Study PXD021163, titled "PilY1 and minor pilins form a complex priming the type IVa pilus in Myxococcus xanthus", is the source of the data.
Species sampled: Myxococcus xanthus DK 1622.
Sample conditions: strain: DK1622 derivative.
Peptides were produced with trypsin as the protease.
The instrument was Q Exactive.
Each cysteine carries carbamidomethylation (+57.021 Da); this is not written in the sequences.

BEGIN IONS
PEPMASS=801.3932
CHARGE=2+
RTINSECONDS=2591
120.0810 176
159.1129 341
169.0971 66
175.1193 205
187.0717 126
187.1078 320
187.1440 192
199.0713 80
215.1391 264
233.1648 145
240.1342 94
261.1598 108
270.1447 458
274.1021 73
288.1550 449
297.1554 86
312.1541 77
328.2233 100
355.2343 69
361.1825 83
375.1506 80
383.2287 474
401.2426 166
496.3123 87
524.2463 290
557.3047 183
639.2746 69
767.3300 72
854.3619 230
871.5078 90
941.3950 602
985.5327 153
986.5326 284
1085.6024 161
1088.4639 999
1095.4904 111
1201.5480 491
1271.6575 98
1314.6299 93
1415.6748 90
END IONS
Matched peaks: 120.0810 is imm. F | 159.1129 is a2 | 169.0971 is b2-H2O | 175.1193 is y1 | 187.0717 is internal GE | 187.1078 is b2 | 187.1440 is internal TL-CO | 215.1391 is internal TL | 233.1648 is internal LF-CO | 261.1598 is internal LF | 270.1447 is b3-H2O | 288.1550 is b3 | 328.2233 is internal TLL | 361.1825 is y3 | 383.2287 is b4-H2O | 401.2426 is b4 | 496.3123 is b5-H2O | 524.2463 is y4 | 639.2746 is y5 | 767.3300 is y6 | 854.3619 is y7 | 941.3950 is y8 | 1088.4639 is y9 | 1201.5480 is y10 | 1314.6299 is y11 | 1415.6748 is y12
Best match: SVTLLFSSQDYGER [firm]
Mods: none | Chemical formula: C70H108N18O25 | Monoisotopic mass: 1600.7733 Da | Error: -0.9 ppm | Backbone bonds with an ion: 11 of 13 | Protein's organism: Myxococcus xanthus